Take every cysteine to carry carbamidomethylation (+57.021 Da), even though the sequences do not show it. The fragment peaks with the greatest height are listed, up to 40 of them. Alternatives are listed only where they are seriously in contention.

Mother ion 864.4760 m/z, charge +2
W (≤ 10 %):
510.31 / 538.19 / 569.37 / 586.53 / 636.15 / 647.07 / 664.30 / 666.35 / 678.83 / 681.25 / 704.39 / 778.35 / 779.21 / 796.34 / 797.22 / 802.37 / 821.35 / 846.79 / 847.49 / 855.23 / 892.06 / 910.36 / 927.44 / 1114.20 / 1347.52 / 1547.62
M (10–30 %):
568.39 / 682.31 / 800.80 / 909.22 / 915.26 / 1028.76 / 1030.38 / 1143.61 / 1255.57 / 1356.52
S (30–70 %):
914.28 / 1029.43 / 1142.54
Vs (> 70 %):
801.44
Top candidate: GNSLTLIDLPGHESLR[Label:13C(6)] (0.99)
Error: +3.8 ppm | Intensity explained: 77% | Bond coverage: 12 of 15 | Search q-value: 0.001 | Species: Mus musculus | Precursor neutral mass: 1726.937 Da | Order taken from the database: G1-N2, S3-L4, S14-L15
Interpreted peaks: 510.31 y_4+; 568.39 b_6-H2O+; 647.07 y_5+; 678.83 y_12++; 681.25 b_7-H2O+; 682.31 b_7-NH3+; 704.39 y_6+; 779.21 y_14++; 796.34 b_8-H2O+; 801.44 y_7+; 802.37 y_7+ M+1; 909.22 b_9-H2O+; 914.28 y_8+; 915.26 y_8+ M+1; 927.44 b_9+; 1029.43 y_9+; 1030.38 y_9+ M+1; 1142.54 y_10+; 1143.61 y_10+ M+1; 1255.57 y_11+; 1347.52 b_13+; 1356.52 y_12+; 1547.62 b_15+

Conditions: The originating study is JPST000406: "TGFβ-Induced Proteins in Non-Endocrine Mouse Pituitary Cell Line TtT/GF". The sample material stems from Mus musculus. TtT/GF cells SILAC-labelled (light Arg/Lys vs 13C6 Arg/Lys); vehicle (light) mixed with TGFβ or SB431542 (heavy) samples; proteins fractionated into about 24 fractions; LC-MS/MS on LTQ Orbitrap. The protease used was trypsin. For these measurements the instrument was LTQ Orbitrap. Fragment m/z values are accurate only to about 0.5.